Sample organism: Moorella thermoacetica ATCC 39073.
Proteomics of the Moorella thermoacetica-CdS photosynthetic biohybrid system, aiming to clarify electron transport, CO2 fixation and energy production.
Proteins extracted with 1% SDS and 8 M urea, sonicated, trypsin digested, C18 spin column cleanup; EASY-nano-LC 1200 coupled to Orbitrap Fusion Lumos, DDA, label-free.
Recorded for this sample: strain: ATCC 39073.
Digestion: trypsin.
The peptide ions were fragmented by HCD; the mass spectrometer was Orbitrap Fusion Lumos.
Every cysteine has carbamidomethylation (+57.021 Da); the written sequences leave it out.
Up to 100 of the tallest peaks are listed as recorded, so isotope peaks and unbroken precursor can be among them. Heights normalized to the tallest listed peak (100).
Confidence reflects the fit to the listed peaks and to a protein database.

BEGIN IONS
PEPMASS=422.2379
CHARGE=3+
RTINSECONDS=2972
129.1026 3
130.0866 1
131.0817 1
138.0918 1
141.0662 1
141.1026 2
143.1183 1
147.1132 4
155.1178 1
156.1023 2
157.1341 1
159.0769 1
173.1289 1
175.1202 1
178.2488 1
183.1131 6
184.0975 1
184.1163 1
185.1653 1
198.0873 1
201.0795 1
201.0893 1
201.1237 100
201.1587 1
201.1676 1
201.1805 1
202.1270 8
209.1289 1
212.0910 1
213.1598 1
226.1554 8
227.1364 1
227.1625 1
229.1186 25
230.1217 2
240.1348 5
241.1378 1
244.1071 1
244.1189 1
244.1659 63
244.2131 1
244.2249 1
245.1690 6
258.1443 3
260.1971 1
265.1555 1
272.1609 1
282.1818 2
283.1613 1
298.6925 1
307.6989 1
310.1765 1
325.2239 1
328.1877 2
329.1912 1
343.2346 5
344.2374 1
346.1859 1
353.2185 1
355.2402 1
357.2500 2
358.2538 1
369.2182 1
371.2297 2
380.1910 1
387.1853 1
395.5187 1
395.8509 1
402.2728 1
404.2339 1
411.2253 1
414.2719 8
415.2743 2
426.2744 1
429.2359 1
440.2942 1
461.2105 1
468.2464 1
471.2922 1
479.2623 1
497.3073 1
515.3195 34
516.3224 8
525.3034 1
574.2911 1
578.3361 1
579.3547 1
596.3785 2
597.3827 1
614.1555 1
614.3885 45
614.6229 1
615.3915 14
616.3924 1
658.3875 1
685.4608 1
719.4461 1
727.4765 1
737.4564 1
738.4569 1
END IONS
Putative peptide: ELHVVLLDNGR
Estimated confidence: 40%
Alternatives: EKATIEM(+15.99)AVKK selected as M+1 - 10%; something unlisted - 50%
More than one peptide fits the precursor and some of the fragments.
Neutral mass: 1263.692 Da
Fragment matches, taking the likeliest candidate: 175.12 (y1), 240.13 (b4++), 346.19 (y3), 380.19 (b3), 461.21 (y4), 479.26 (b4), 574.29 (y5), 578.34 (b5)
Looks chimeric with: DLVTGLPK, 2+, precursor 421.75. Ions: 147.11 (y1), 229.12 (b2), 244.17 (y2), 328.19 (b3), 357.25 (y3), 414.27 (y4), 429.24 (b4), 515.32 (y5), 614.39 (y6), 727.48 (y7)